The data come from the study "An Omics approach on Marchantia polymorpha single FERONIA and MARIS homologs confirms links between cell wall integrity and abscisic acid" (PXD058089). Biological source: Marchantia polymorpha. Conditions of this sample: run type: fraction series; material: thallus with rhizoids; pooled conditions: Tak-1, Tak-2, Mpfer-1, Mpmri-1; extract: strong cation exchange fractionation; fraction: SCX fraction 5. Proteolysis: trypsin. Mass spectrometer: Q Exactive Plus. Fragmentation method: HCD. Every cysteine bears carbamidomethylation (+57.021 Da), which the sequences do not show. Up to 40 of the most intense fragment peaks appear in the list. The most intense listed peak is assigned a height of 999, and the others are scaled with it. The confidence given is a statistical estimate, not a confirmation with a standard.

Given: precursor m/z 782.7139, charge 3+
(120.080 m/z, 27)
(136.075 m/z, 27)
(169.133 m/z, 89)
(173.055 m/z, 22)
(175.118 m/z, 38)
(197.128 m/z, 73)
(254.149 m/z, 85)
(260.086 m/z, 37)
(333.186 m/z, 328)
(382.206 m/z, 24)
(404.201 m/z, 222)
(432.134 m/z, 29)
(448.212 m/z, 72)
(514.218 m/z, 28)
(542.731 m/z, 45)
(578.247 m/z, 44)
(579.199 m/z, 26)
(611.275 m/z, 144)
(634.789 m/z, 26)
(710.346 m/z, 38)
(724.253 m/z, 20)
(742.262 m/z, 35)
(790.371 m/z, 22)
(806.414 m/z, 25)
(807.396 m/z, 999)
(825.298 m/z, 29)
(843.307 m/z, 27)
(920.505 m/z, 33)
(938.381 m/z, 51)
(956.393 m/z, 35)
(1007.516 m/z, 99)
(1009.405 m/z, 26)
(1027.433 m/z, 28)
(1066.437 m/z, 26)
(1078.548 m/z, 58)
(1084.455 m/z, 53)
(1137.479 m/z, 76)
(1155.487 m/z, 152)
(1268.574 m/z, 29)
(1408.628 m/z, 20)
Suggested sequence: DGSGDFYTIAGALASIPVYN[Deamidated]SAR
P(correct): 99%
Mods: deamidation on N20 | Elemental formula: C104H156N26O36 | Calculated monoisotopic mass: 2345.1176 Da | Error: +1.0 ppm | From protein: Pectinesterase (AXG93_1154s1860, A0A176WRJ2) | Protein positions: 116-138 | Neutral mass: 2345.120 Da | Order not shown by the fragments: D1-G2, G4-D5, S15-I16, S21-A22
What each peak is: {"807.396": "y7", "333.186": "y3", "404.201": "y7++", "1155.487": "b12", "611.275": "y5", "1007.516": "y9", "169.133": "int(PV-CO)", "1137.479": "b12-H2O", "197.128": "int(PV)", "448.212": "y4", "1078.548": "y10", "1084.455": "b11", "938.381": "b9-H2O", "175.118": "y1", "710.346": "y6", "260.086": "b3", "742.262": "b7", "956.393": "b9", "825.298": "b8-H2O", "432.134": "b5", "1268.574": "b13", "1027.433": "b10", "136.075": "imm(Y)", "120.080": "imm(F)", "843.307": "b8", "579.199": "b6", "1066.437": "b11-H2O", "173.055": "b2", "790.371": "y7-NH3", "724.253": "b7-H2O", "1408.628": "b15-H2O"}